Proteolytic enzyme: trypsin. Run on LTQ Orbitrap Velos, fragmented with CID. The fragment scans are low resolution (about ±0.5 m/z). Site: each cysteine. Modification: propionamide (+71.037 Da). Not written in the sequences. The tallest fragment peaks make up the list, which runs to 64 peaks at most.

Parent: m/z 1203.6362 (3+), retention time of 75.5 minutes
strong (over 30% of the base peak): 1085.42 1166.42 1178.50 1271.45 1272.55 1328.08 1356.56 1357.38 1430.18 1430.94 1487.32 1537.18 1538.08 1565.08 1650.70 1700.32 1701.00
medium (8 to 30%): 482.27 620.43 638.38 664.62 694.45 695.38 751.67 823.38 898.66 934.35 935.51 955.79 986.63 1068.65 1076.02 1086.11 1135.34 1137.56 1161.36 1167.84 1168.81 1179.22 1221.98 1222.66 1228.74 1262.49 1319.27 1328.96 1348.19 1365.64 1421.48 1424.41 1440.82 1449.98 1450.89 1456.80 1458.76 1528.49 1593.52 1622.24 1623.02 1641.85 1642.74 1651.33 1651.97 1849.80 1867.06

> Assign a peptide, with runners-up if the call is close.
  IPVGGLTLFGIVSSVSNTPSLIEVNKYEPDYGSR, probability 99%

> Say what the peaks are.
1430.18 = y26++ | 1356.56 = y25++ | 1271.45 = y23++ | 1166.42 = y33+++ | 1650.70 = y31++ | 1537.18 = y28++ | 1178.50 = y21++ | 1328.08 = y24++ | 1700.32 = y32++ | 1085.42 = y19++ | 1221.98 = y22++ | 1593.52 = y29++ | 1228.74 = y10 | 1456.80 = y12 | 694.45 = y6 | 1867.06 = y16 | 1641.85 = b17 | 482.27 = y4 | 823.38 = y7 | 1458.76 = b28++ | 1167.84 = b12 | 986.63 = y8 | 664.62 = y11++ | 1168.81 = b12 M+1 | 1068.65 = b11 | 638.38 = b7 | 620.43 = b7-H2O | 898.66 = b9 | 751.67 = b8 | 1849.80 = y16-NH3 | 695.38 = y6 M+1 | 1622.24 = y30++ | 1440.82 = b15 | 1642.74 = b17 M+1

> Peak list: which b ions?
b7, b8, b9, b11, b12, b15, b17 and b28.

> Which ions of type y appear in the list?
y4, y6, y7, y8, y10, y11, y12, y16, y19, y21, y22, y23, y24, y25, y26, y28, y29, y30, y31, y32 and y33.

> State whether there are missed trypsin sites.
1, namely after K26.

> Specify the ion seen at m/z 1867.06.
The m/z 1867.06 peak is y16, meaning the last 16 residues (PSLIEVNKYEPDYGSR), charge 1+.